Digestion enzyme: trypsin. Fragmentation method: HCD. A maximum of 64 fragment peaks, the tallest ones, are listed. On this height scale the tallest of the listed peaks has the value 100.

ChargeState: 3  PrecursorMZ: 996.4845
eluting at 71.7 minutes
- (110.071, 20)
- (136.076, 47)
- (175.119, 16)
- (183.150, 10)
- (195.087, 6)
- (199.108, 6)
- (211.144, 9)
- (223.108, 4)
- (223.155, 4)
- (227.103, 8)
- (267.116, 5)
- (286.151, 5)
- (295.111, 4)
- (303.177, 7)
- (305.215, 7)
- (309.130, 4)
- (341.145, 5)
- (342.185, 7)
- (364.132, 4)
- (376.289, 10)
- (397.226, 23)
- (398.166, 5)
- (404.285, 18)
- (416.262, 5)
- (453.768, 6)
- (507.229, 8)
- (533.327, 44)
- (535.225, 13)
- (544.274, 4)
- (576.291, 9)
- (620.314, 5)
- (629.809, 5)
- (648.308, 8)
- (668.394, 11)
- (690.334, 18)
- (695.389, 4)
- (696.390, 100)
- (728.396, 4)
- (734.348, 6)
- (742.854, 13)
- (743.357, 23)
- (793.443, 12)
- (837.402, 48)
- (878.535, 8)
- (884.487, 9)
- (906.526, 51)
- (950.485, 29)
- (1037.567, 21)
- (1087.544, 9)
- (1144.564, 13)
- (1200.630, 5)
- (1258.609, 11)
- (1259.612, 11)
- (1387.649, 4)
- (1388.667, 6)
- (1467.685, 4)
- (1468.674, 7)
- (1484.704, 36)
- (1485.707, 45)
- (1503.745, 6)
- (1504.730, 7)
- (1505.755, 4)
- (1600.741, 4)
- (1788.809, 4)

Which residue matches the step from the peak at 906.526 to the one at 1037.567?
The gap amounts to 131.041; the matching residue is methionine (M) at residue mass 131.040.

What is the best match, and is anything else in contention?
(tmtpro)-VEYPIMYSTDPENGHIFNC(cam)IQR, very strong, 99%

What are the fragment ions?
mz,ion
696.390,b3+
906.526,b5+
837.402,y6+
136.076,imm(Y)
1485.707,y12+ iso1
533.327,b2+
1484.704,y12+
950.485,y7+
743.357,y12++ iso1
1037.567,b6+
110.071,imm(H)
690.334,y5+
404.285,b1+
175.119,y1+
1144.564,y9+
742.854,y12++
535.225,int PENGH
793.443,b4+
668.394,a3+
1259.612,y10+ iso1
1258.609,y10+
183.150,int PI-CO
376.289,a1+
211.144,int PI
576.291,y4+
1087.544,y8+
227.103,int PE
648.308,int PENGHI
878.535,a5+
303.177,y2+
305.215,tag ion
342.185,int PIM
195.087,int GH
734.348,y12-NH3++
1503.745,b10+
199.108,int PE-CO
1200.630,b7+
267.116,int MY-CO
629.809,y10++
341.145,int PEN
416.262,y3+
398.166,int PENG
286.151,y2-NH3+
309.130,int NGH
1467.685,y12-NH3+
1387.649,y11+
295.111,int MY
544.274,y8++